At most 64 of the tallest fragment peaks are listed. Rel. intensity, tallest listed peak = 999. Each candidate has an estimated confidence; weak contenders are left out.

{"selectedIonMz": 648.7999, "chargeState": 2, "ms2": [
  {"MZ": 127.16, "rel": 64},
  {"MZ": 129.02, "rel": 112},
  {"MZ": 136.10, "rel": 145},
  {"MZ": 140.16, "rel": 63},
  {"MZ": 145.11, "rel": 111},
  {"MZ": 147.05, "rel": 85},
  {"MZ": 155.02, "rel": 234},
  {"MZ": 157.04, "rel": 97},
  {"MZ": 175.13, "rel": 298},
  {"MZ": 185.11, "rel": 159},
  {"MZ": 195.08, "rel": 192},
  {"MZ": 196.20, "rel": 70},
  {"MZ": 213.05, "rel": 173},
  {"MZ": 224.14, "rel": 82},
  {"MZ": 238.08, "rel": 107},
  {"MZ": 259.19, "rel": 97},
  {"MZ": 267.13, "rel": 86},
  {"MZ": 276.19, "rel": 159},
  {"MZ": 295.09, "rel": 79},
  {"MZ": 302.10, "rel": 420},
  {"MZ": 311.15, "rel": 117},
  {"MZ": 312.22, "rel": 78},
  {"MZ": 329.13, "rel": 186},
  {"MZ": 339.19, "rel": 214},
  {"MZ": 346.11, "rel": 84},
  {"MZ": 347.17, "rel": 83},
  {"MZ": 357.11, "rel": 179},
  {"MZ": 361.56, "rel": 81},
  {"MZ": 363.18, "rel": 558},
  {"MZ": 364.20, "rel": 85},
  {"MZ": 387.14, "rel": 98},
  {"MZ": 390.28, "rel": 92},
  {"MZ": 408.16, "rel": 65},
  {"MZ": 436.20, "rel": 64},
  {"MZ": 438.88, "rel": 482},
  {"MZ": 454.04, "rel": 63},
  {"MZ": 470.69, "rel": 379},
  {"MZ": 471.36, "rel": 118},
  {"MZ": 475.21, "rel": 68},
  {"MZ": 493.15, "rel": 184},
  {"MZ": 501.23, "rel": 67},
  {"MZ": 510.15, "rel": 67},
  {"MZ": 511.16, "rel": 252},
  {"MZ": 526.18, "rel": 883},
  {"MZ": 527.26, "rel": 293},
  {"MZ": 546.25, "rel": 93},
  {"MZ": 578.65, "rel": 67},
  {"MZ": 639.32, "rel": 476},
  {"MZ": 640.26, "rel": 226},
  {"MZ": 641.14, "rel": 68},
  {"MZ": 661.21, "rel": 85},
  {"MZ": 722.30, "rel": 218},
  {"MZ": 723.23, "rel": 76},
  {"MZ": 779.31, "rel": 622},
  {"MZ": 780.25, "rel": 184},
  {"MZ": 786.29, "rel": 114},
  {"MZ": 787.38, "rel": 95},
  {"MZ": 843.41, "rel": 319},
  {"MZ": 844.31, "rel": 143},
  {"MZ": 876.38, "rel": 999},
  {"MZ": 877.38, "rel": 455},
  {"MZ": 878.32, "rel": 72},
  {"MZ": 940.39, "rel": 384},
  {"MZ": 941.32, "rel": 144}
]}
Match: (-nh3)-QTGSPGM(ox)IYSTR - 0.99
PTMs: ammonia loss on the N-terminus and oxidation on M7
Molecular formula: C54H85N15O20S
Mass error: +2.8 ppm
Protein: Voltage-gated potassium channel subunit beta-2 (Kcnab2, P62482)
Precursor neutral mass: 1295.585 Da
Stretches of unproven order: Q1-T2, G3-S4
Fragment assignments: 526.18 y4, 363.18 y3, 639.32 y5, 940.39 y8, 470.69 y8++, 843.41 y7, 175.13 y1, 527.26 y4 iso1, 511.16 b6, 339.19 b4-H2O, 195.08 b2-H2O, 329.13 a4, 493.15 b6-H2O, 357.11 b4, 213.05 b2, 276.19 y2, 185.11 a2, 136.10 immonium Y, 941.32 y8 iso1, 844.31 y7 iso1, 786.29 y6, 157.04 y1-H2O, 364.20 y3 iso1, 346.11 y3-NH3, 436.20 b5-H2O, 454.04 b5

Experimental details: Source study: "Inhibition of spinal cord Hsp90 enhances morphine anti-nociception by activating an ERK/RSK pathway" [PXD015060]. The sample is from Mus musculus. Sample conditions: material: spinal cord lysate; extract: SDS-PAGE gel slice, in-gel trypsin digest. The measurements were made on Orbitrap Fusion Lumos. Fragment m/z values are accurate only to about 0.5.